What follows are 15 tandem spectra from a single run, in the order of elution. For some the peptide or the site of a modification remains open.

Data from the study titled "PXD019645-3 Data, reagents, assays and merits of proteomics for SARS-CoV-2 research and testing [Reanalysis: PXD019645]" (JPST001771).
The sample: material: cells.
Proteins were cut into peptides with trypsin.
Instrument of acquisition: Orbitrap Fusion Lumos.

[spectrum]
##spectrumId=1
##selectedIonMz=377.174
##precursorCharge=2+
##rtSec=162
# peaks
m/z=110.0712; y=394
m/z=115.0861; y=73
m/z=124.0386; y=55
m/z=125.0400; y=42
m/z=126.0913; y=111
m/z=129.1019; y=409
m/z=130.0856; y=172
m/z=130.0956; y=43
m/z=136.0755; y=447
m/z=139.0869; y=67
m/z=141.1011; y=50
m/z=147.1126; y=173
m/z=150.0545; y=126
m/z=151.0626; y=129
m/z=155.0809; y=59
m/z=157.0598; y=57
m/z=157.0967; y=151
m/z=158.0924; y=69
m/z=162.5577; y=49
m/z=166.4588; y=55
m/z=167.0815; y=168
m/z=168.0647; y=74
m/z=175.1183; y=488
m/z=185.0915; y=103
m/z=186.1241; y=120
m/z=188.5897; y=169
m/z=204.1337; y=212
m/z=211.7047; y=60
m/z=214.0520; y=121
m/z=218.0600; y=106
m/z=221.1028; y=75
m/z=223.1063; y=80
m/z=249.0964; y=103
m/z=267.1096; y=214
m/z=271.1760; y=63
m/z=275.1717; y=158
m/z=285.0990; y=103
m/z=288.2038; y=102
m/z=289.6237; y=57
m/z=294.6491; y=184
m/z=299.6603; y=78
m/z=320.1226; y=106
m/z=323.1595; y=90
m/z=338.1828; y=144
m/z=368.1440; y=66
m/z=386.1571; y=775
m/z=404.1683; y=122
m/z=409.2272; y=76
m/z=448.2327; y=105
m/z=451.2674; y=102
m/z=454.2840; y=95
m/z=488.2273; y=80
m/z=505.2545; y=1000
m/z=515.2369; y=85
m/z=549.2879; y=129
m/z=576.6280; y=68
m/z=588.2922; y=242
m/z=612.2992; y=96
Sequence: no reliable match

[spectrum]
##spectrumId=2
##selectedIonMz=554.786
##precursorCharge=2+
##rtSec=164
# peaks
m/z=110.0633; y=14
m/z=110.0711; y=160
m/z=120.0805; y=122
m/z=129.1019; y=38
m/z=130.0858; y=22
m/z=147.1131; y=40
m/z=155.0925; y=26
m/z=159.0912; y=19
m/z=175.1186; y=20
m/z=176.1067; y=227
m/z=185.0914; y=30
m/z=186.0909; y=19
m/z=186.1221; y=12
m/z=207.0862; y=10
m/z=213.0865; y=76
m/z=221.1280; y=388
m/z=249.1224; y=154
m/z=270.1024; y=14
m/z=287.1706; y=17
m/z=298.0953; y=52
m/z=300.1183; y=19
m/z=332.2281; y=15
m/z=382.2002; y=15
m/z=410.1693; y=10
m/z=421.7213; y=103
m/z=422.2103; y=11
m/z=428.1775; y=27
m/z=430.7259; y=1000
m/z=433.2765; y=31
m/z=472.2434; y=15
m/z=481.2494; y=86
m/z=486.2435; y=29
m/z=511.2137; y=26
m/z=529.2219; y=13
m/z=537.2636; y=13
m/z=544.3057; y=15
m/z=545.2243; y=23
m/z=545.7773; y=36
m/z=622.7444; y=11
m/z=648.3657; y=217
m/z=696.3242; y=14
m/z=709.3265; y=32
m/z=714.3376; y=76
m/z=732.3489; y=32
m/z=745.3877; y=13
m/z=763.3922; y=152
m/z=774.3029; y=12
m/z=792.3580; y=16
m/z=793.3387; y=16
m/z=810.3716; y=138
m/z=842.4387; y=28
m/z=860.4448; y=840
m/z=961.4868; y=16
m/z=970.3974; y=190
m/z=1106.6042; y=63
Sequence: FTPDSQTGKK (99%)
Modifications: none
Calculated mass: 1107.5560 Da
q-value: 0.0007
Residues the ladder does not order: S5-Q6, G8-K9
What each peak is: {"147.1131": "y1", "332.2281": "y3", "433.2765": "y4", "648.3657": "y6", "763.3922": "y7", "382.2002": "y7^2", "860.4448": "y8", "430.7259": "y8^2", "961.4868": "y9", "481.2494": "y9^2", "249.1224": "b2", "129.1019": "y1-18", "130.0858": "y1-17", "544.3057": "y5-17", "745.3877": "y7-18", "842.4387": "y8-18", "421.7213": "y8-18^2", "422.2103": "y8-17^2", "472.2434": "y9-18^2", "221.1280": "a2", "545.7773": "precursor-18^2", "185.0914": "internal PD-28", "186.1221": "internal GK", "213.0865": "internal PD", "287.1706": "internal TGK", "300.1183": "internal PDS", "428.1775": "internal PDSQ", "529.2219": "internal PDSQT", "120.0805": "F immonium"}

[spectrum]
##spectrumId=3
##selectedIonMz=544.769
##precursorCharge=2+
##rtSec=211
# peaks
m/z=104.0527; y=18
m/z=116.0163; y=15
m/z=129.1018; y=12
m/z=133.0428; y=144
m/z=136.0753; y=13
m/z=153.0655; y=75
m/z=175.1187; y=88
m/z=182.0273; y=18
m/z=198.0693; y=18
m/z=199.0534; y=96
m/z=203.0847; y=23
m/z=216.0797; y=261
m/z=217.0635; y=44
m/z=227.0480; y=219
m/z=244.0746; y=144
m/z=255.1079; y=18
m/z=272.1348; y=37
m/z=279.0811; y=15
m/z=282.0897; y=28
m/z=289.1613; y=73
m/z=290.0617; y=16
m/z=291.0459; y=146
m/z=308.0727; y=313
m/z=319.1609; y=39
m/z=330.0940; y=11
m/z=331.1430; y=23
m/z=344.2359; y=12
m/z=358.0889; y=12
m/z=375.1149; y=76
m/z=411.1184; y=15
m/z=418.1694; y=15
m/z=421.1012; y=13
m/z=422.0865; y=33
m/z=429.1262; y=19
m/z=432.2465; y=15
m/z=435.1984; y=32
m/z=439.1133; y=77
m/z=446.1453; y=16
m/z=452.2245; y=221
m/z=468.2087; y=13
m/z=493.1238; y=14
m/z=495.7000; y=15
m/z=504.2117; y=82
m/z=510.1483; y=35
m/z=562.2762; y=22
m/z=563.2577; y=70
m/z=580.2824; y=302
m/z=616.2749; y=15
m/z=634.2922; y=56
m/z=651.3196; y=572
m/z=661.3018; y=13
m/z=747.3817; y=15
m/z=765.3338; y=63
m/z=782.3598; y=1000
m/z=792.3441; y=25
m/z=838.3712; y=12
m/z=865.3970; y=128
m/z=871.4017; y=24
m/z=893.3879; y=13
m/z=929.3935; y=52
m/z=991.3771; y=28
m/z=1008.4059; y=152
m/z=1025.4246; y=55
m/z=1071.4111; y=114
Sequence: no reliable match

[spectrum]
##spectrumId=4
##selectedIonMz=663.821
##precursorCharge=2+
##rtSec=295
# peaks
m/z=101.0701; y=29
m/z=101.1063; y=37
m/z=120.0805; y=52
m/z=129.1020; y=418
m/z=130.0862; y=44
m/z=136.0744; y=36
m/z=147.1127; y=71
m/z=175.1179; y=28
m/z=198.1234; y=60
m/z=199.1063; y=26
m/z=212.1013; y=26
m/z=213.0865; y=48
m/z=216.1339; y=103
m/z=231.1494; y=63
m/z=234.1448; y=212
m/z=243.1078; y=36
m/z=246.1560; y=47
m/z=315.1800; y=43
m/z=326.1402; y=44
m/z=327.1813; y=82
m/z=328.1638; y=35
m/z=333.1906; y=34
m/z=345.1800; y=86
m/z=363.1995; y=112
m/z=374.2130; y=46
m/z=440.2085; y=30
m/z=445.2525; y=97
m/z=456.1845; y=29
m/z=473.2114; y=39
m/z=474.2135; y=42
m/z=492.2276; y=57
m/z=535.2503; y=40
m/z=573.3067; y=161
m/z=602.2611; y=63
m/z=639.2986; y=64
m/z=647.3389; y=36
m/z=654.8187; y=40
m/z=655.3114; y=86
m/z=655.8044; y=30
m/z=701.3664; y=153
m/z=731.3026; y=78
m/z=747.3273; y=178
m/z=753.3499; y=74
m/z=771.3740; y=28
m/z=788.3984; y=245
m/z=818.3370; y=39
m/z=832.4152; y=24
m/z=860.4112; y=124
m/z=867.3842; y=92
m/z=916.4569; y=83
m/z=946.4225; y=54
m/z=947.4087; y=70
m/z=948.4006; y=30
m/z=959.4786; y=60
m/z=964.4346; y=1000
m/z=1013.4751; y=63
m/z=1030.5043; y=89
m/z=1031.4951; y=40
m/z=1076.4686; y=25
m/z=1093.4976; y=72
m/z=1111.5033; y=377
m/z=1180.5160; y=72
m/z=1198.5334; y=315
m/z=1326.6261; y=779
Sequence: KSFPQSMGMWK (65%); else KFSPQSMGMWK (5%); else another sequence or form (30%)
The order of two neighbouring residues is in doubt.
What each peak is, taking the likeliest candidate: {"147.1127": "y1", "333.1906": "y2", "867.3842": "y7", "964.4346": "y8", "1111.5033": "y9", "1198.5334": "y10", "216.1339": "b2", "363.1995": "b3", "1180.5160": "b10", "129.1020": "y1-18", "130.0862": "y1-17", "315.1800": "y2-18", "946.4225": "y8-18", "947.4087": "y8-17", "1093.4976": "y9-18", "198.1234": "b2-18", "199.1063": "b2-17", "101.1063": "a1", "654.8187": "precursor-18^2", "655.3114": "precursor-17^2", "1326.6261": "precursor", "101.0701": "Q immonium", "120.0805": "F immonium"}
Probably co-isolated: YKENPDIVNQSQQAQAR (3+), giving y1 175.1179, y2 246.1560, y3 374.2130, y4 445.2525, b4 535.2503, y5 573.3067, y6 701.3664, b6 747.3273, y7 788.3984, b7 860.4112, y8 916.4569, b8 959.4786, y9 1030.5043

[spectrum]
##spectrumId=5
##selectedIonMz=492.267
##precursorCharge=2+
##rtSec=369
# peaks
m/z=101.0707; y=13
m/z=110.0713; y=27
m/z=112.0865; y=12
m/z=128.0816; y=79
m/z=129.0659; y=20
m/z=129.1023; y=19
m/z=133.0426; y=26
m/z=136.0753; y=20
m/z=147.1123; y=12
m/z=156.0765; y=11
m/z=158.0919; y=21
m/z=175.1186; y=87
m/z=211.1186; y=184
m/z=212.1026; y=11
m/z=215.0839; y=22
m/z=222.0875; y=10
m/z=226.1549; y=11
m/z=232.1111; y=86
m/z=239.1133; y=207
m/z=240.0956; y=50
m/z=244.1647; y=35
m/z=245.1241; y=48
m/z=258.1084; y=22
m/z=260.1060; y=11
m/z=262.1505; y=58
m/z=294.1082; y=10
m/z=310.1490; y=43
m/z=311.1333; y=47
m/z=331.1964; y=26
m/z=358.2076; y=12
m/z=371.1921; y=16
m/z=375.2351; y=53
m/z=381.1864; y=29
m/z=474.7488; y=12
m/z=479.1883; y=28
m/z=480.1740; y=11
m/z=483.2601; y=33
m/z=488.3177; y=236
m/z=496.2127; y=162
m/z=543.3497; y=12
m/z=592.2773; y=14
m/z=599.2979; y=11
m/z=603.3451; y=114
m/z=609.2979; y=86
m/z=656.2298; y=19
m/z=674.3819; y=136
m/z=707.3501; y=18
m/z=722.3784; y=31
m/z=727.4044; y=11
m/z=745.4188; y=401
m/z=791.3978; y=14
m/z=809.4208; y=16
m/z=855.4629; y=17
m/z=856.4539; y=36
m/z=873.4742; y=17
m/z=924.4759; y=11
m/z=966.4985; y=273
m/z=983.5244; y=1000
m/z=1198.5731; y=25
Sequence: ESAAHILSR (60%); else another sequence or form (40%)
What each peak is: {"175.1186": "y1", "262.1505": "y2", "375.2351": "y3", "488.3177": "y4", "496.2127": "b5", "609.2979": "b6", "722.3784": "b7", "809.4208": "b8", "158.0919": "y1-17", "245.1241": "y2-17", "358.2076": "y3-17", "791.3978": "b8-18", "483.2601": "precursor-18^2", "983.5244": "precursor", "110.0713": "H immonium", "112.0865": "R-17 immonium"}

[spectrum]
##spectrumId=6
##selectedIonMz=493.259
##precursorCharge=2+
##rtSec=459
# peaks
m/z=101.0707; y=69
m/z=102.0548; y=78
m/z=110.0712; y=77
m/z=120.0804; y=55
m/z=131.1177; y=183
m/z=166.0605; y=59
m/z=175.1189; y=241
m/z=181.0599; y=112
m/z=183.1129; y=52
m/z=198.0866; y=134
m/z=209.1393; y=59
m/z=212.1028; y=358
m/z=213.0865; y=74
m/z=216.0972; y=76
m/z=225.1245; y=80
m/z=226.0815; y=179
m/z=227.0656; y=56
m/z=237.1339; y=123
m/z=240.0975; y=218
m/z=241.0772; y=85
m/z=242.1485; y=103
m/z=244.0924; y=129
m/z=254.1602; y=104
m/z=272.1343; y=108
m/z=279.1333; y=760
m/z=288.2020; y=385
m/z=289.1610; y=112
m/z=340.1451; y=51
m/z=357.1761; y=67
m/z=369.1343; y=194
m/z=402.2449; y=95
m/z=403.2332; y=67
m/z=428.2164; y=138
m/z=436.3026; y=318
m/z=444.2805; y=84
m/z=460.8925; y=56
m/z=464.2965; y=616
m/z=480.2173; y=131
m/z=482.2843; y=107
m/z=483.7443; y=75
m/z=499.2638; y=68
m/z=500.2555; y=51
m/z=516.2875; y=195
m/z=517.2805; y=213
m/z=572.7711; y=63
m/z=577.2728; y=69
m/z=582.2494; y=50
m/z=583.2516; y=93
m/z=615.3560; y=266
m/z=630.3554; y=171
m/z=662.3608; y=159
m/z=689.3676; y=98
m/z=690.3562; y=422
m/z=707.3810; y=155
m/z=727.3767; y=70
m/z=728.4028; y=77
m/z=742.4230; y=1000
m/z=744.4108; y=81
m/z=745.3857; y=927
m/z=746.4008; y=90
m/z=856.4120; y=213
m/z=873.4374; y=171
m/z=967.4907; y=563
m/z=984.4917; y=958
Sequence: none found
Part of the spectrum fits: LQDLNDLR (2+), giving y1 175.1189, b2 242.1485, y2 288.2020, b3 357.1761, y3 403.2332, y5 630.3554, y6 745.3857, y7 873.4374

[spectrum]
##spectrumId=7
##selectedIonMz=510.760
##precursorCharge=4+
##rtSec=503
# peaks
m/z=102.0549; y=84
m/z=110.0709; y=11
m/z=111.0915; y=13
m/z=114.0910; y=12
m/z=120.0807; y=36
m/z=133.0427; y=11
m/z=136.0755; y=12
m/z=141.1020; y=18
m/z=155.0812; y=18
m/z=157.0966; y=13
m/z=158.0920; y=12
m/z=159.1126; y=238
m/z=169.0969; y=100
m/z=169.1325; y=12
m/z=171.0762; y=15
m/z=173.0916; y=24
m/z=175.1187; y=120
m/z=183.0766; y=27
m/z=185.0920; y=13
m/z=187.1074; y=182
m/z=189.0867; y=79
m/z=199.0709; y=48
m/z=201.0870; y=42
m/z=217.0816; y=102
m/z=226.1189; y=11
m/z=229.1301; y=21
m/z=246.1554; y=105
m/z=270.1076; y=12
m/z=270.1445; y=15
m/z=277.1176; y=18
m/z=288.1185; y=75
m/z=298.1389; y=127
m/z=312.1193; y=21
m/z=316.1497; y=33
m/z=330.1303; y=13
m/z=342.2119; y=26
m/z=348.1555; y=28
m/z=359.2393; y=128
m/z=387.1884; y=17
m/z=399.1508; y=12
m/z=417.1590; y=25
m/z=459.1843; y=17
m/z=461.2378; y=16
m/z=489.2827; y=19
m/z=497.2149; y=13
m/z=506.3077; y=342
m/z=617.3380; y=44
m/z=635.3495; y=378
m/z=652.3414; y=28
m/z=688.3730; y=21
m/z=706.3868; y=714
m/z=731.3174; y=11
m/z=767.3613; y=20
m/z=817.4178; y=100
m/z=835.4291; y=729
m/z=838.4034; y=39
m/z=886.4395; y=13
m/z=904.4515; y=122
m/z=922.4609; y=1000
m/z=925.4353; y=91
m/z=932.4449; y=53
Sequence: unassigned

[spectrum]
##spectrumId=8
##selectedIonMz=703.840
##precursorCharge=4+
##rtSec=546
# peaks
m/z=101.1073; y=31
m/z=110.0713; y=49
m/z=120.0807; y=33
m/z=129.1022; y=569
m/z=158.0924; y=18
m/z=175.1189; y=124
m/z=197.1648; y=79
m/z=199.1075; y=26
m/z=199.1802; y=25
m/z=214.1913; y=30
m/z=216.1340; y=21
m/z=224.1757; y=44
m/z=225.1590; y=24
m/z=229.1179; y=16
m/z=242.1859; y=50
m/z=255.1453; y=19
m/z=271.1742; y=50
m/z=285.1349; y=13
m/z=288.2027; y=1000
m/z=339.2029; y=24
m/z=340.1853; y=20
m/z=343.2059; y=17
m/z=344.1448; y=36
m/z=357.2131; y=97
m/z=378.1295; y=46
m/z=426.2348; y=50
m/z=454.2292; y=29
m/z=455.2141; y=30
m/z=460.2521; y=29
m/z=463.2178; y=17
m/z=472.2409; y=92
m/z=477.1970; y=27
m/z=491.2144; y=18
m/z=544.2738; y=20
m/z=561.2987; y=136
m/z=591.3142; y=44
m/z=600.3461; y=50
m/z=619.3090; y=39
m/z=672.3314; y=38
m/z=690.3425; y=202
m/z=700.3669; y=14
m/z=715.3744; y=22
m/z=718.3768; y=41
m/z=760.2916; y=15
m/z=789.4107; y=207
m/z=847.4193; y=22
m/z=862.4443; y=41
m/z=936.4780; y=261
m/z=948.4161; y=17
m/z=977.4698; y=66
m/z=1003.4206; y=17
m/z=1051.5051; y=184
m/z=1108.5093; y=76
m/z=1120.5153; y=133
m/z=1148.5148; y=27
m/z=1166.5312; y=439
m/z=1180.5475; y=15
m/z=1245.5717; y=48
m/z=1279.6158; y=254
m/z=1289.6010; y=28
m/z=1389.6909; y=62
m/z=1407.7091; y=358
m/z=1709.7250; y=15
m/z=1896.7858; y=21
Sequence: unidentified

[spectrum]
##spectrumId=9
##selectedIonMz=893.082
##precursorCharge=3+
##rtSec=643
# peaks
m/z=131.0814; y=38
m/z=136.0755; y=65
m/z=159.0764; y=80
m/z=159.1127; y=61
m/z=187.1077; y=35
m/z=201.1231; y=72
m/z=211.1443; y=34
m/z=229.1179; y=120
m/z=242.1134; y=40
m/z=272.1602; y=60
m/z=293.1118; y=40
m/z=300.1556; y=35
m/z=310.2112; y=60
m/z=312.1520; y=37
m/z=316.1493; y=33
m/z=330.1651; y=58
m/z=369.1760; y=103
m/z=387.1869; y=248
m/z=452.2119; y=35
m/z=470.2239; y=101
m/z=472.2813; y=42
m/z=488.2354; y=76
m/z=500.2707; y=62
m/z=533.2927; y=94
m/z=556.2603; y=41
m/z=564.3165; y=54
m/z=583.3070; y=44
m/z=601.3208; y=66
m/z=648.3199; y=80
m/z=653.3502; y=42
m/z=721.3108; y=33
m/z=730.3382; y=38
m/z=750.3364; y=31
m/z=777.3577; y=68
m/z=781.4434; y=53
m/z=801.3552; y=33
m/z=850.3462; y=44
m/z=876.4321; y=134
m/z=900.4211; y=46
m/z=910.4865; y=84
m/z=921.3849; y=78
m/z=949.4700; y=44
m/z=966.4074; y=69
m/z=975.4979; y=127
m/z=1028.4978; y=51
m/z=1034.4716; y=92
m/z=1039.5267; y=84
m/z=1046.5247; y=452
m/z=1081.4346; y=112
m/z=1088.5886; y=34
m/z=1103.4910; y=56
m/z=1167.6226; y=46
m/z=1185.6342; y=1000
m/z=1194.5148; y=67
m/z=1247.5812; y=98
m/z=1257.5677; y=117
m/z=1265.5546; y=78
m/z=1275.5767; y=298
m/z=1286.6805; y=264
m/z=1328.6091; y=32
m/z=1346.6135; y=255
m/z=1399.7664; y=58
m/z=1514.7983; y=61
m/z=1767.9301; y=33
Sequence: unknown

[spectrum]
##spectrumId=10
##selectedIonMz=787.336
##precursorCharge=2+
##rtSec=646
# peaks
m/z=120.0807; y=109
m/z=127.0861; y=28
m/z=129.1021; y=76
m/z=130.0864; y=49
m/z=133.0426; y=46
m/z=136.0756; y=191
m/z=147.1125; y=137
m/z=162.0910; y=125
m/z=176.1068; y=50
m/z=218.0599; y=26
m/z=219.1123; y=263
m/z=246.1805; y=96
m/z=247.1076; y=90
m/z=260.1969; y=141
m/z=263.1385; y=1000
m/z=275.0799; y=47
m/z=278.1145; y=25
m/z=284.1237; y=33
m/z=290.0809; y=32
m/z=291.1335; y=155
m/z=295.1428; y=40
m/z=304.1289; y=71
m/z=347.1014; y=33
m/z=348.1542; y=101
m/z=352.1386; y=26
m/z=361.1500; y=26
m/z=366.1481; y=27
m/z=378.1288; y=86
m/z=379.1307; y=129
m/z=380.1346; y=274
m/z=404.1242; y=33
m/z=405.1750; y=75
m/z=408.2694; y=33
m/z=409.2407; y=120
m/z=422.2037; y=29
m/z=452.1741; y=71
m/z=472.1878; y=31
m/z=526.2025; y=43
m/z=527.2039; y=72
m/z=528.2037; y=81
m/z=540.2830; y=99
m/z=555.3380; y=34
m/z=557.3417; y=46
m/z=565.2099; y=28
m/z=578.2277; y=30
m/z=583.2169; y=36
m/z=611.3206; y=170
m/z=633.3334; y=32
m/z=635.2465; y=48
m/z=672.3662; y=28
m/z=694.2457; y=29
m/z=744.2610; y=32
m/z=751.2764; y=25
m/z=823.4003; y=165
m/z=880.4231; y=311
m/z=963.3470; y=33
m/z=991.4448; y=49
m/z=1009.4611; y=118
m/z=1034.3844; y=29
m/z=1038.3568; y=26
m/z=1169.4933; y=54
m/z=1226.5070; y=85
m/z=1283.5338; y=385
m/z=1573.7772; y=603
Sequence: no confident match

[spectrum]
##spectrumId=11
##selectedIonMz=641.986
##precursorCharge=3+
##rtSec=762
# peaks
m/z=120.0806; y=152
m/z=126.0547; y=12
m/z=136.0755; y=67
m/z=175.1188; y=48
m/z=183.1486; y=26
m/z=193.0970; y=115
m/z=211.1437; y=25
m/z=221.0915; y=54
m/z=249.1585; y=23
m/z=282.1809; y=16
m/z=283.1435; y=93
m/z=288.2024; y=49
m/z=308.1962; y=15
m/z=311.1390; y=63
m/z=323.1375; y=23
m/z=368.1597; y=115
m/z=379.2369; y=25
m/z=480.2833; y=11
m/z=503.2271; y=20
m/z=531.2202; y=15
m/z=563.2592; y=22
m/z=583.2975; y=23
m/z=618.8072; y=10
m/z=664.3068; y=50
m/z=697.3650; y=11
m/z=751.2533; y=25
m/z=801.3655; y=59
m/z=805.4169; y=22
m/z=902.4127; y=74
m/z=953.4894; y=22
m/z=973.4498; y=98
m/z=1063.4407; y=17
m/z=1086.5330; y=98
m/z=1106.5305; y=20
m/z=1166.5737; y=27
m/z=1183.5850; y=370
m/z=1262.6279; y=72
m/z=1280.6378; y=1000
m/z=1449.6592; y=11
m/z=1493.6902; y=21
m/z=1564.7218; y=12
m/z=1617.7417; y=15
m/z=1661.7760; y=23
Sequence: GYFYIPPLATHTIC(cam)DR (99%)
Modifications: carbamidomethylation on C14
Calculated mass: 1922.9349 Da
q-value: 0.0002
Residues the ladder does not order: G1-Y2, I13-D15
What each peak is: {"175.1188": "y1", "563.2592": "y4", "664.3068": "y5", "801.3655": "y6", "902.4127": "y7", "973.4498": "y8", "1086.5330": "y9", "1183.5850": "y10", "1280.6378": "y11", "697.3650": "y12^2", "221.0915": "b2", "368.1597": "b3", "531.2202": "b4", "583.2975": "y10-18^2", "1262.6279": "y11-18", "193.0970": "a2", "503.2271": "a4", "183.1486": "internal IP-28", "211.1437": "internal IP", "282.1809": "internal PLA", "283.1435": "internal YF-28", "308.1962": "internal IPP", "311.1390": "internal YF", "480.2833": "internal PPLAT", "120.0806": "F immonium", "136.0755": "Y immonium"}

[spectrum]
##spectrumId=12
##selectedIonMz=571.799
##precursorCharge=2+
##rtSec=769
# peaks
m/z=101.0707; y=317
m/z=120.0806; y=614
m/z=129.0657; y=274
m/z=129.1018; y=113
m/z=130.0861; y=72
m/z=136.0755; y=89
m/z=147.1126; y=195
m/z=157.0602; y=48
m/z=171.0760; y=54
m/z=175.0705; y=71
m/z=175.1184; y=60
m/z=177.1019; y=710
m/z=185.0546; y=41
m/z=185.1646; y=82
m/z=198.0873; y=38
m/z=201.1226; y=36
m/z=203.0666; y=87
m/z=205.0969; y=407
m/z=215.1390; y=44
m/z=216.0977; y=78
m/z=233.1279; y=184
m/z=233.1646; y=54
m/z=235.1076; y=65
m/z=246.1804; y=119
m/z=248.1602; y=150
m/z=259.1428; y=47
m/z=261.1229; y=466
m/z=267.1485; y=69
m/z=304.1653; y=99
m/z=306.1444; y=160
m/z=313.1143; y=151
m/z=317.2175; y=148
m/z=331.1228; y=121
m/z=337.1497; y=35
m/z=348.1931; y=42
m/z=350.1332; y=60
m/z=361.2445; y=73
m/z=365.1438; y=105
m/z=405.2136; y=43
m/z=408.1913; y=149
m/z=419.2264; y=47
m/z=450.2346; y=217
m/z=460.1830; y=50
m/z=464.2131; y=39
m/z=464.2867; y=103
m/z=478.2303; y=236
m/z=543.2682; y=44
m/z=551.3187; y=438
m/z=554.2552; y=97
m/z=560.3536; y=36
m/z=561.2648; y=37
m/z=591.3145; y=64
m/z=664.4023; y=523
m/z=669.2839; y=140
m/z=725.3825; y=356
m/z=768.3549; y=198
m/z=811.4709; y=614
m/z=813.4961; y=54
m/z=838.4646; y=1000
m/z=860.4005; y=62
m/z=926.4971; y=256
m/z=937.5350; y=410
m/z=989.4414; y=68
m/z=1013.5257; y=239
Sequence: no confident match

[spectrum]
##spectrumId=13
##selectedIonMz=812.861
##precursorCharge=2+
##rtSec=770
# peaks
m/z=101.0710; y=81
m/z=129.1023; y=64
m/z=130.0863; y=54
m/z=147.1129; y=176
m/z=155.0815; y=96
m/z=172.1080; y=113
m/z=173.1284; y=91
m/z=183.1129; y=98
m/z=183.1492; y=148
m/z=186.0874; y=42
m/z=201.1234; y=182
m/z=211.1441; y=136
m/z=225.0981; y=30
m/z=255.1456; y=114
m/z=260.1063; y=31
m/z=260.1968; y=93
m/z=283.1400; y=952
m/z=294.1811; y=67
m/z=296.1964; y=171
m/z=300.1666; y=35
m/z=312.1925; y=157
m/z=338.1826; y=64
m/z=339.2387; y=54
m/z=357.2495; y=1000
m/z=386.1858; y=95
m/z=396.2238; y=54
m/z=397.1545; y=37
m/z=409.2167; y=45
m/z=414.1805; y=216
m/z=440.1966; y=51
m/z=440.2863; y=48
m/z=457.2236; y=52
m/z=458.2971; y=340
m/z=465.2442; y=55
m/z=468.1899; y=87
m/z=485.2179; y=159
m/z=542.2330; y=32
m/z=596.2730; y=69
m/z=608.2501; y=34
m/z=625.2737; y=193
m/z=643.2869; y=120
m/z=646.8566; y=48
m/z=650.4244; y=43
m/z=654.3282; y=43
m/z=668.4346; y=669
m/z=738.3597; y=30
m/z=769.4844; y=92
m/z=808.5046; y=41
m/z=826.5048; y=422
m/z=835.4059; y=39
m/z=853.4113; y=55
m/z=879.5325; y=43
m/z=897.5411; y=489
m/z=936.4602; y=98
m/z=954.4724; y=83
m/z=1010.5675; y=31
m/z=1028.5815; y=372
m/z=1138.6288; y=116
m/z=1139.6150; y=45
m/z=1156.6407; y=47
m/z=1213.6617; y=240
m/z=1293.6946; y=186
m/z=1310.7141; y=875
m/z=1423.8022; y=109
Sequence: unknown
Part of the spectrum fits: ISLPGQMAGTPITPLK (2+), giving y1 147.1129, b2 201.1234, y2 260.1968, y3 357.2495, y4 458.2971, y6 668.4346, y7 769.4844, y8 826.5048, y9 897.5411, y10 1028.5815, y11 1156.6407, y12 1213.6617, y13 1310.7141, y14 1423.8022

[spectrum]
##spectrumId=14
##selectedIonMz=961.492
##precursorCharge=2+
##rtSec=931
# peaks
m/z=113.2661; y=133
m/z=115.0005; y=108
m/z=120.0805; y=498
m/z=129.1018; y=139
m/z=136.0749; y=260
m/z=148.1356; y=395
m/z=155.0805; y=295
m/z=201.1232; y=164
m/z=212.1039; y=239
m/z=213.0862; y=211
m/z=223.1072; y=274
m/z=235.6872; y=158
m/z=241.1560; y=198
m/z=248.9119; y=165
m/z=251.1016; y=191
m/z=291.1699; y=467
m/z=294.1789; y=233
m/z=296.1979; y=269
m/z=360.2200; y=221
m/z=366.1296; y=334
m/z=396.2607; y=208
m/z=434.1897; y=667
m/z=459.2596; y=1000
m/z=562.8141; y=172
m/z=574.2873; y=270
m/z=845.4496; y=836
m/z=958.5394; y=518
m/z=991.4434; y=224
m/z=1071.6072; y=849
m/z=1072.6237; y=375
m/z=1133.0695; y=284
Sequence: unidentified

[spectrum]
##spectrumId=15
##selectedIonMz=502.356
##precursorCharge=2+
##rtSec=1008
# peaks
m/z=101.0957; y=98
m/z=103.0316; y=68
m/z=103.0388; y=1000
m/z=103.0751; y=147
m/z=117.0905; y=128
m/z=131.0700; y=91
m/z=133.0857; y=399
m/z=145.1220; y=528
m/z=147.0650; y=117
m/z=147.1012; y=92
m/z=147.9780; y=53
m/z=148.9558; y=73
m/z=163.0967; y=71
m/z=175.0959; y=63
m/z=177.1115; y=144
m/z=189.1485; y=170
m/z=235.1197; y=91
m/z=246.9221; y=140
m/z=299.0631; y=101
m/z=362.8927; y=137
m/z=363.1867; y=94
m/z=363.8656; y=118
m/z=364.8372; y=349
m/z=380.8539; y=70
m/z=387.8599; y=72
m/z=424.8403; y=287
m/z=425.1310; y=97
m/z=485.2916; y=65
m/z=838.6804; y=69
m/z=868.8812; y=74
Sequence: no confident match